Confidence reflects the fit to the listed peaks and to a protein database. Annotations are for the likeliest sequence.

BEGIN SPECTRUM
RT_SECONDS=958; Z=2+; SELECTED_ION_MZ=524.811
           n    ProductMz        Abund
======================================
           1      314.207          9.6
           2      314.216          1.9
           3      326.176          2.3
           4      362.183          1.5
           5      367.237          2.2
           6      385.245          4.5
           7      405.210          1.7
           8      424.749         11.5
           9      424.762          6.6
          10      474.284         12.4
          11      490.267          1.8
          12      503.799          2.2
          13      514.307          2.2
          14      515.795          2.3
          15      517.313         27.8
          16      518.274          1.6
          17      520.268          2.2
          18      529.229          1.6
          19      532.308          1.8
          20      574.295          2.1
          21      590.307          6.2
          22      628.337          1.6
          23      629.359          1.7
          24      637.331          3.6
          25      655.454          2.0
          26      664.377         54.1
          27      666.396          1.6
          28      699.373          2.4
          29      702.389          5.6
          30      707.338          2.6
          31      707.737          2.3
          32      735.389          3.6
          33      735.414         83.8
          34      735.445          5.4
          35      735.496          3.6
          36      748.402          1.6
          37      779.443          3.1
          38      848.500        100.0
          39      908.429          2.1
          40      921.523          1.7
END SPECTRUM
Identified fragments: y5 (517.313) | y6 +F (664.377) | y7 +A (735.414) | y8 +I (848.500) | y8++ (424.749) | y9++ +V (474.284) | b3 +TVI (314.207) | b4 +A (385.245) | b5 +F (532.308) | b4-H2O (367.237) | b5-H2O (514.307) | b7-H2O (628.337)
Interpretation: TVIAFGGQKK
Conf.: 0.99
Chemical formula: C48H81N13O13 | Monoisotopic mass: 1047.6077 Da | Intensity explained: 80% | Bond coverage: 5 of 9 | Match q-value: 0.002 | Protein match: ATP binding cassette subfamily B member 1 (ABCB1, A0A3Q1MB23)

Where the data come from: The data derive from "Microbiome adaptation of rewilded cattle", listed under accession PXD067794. Organism(s): Bos taurus. Conditions of this sample: material: feces; setting: rewilded free-ranging herd, forest and coastal foraging; extract: microbial cell protein, in-gel tryptic digest. Digestion of the proteins employed trypsin. Instrument of acquisition: timsTOF Pro.